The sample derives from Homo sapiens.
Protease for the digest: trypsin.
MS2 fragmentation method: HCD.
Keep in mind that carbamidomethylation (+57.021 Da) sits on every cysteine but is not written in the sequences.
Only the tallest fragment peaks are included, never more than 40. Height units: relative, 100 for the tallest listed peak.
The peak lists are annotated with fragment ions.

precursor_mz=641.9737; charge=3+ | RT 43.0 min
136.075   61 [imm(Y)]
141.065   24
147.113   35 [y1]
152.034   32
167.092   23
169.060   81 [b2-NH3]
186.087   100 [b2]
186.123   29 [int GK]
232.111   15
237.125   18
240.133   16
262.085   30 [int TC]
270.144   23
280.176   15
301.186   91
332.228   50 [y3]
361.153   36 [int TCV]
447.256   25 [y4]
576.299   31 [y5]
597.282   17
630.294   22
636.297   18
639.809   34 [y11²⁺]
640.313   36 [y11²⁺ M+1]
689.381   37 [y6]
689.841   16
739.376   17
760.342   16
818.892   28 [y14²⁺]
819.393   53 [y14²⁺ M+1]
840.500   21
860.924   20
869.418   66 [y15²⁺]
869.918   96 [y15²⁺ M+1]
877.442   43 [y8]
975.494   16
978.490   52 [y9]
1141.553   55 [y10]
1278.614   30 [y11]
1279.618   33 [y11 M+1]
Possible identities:
- GQTCVVHYTGMLEDGKK picked at isotope +1 (highly likely)
Elemental formula: C81H131N23O27S2
Intensity explained: 71%
From protein: Peptidyl-prolyl cis-trans isomerase FKBP1A (FKBP1A, P62942)
Protein positions: 20-36
Taxon: Homo sapiens